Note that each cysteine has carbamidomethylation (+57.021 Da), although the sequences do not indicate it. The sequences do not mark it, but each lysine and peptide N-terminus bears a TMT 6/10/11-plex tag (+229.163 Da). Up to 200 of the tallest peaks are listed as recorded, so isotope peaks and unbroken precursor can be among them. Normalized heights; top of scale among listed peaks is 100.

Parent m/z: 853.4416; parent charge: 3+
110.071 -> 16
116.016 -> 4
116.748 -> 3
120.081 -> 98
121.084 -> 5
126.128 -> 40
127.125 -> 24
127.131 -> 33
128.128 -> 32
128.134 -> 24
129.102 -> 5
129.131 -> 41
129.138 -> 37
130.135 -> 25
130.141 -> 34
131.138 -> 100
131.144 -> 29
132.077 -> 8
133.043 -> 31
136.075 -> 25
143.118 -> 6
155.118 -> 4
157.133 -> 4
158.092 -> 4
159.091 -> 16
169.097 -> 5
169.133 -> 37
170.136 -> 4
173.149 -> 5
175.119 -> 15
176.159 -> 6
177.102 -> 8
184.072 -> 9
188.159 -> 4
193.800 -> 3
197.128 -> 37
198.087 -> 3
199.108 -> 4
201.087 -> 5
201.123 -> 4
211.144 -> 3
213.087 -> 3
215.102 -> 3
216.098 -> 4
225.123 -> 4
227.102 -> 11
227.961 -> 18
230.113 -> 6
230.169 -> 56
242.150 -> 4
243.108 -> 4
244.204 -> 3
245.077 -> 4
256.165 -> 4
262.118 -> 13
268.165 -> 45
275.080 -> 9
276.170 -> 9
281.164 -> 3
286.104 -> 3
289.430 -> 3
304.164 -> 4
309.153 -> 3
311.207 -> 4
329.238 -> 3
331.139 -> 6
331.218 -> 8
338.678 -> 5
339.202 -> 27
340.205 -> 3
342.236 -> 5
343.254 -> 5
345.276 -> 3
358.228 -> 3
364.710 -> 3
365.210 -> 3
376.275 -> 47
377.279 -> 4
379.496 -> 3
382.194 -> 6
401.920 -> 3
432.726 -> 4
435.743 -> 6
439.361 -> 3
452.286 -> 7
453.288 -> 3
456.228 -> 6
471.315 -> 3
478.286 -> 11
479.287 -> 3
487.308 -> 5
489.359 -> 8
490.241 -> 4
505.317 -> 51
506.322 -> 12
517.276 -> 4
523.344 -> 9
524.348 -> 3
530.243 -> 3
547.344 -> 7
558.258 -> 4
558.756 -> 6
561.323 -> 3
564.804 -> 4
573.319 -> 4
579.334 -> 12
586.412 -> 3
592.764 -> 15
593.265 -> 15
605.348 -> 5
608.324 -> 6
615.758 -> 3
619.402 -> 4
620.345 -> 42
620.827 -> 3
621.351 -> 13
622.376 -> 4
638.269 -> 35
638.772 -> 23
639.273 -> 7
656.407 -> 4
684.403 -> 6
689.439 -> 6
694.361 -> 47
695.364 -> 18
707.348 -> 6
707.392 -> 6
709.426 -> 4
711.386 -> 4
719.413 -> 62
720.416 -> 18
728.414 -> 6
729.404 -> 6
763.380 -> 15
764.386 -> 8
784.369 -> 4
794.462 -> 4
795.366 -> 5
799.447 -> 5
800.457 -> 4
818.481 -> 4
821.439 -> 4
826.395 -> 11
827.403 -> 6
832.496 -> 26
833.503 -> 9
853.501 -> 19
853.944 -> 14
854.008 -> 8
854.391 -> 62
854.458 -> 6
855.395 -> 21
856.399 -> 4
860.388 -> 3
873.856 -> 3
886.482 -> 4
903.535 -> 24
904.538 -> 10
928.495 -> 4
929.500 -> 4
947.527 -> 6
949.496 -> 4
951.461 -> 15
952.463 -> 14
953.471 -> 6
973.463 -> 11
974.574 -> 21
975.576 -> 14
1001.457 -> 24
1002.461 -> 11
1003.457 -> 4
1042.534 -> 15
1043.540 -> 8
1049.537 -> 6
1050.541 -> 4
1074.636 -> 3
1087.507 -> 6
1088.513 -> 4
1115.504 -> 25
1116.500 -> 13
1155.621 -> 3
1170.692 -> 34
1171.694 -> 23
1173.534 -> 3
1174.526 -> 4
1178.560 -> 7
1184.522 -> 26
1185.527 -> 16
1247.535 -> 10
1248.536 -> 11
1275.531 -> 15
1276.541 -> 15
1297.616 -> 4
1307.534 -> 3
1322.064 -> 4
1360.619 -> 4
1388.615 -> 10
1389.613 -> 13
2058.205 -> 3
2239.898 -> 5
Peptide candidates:
#1 TFTDCFNCLPVAAIVDEK - near certain
Modifications: only the fixed ones
Matched intensity: 57%
Cleavages seen: 15 of 17
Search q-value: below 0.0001
Precursor neutral mass: 2557.303 Da
Residues the ladder does not order: C5-F6, P10-V11
Fragment matches:
* 120.081 = immonium F
* 121.084 = immonium F isotope
* 126.128 = reporter
* 127.125 = reporter
* 127.131 = reporter
* 128.128 = reporter
* 128.134 = reporter
* 129.131 = reporter
* 129.138 = reporter
* 130.135 = reporter
* 130.141 = reporter
* 131.138 = reporter
* 131.144 = reporter
* 133.043 = immonium C(cam)
* 230.169 = cleaved tag
* 242.150 = internal VAA
* 256.165 = internal AAI
* 268.165 = internal PVA
* 331.218 = b1
* 339.202 = internal PVAA
* 340.205 = internal PVAA isotope
* 376.275 = y1
* 377.279 = y1 isotope
* 452.286 = internal PVAAI
* 453.288 = internal PVAAI isotope
* 478.286 = b2
* 479.287 = b2 isotope
* 487.308 = y2-H2O
* 505.317 = y2
* 506.322 = y2 isotope
* 561.323 = b3-H2O
* 579.334 = b3
* 620.345 = y3
* 621.351 = y3 isotope
* 694.361 = b4
* 695.364 = b4 isotope
* 719.413 = y4
* 720.416 = y4 isotope
* 832.496 = y5
* 833.503 = y5 isotope
* 903.535 = y6
* 904.538 = y6 isotope
* 973.463 = a6
* 974.574 = y7
* 975.576 = y7 isotope
* 1001.457 = b6
* 1002.461 = b6 isotope
* 1003.457 = b6 2nd isotope
* 1087.507 = a7
* 1088.513 = a7 isotope
* 1115.504 = b7
* 1116.500 = b7 isotope
* 1170.692 = y9
* 1171.694 = y9 isotope
* 1247.535 = a8
* 1248.536 = a8 isotope
* 1275.531 = b8
* 1276.541 = b8 isotope
* 1360.619 = a9
* 1388.615 = b9
* 1389.613 = b9 isotope

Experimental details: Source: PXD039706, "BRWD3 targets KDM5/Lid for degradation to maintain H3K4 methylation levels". The sample comes from Drosophila melanogaster. Conditions of this sample: material: embryos; time: 18-24 h after egg laying; extract: anti-HA immunoprecipitation; mixed conditions: BRWD3-HA IP and Oregon-R control IP, 3 replicates each. Digest: trypsin. MS2 spectra: HCD, acquired on Orbitrap Fusion.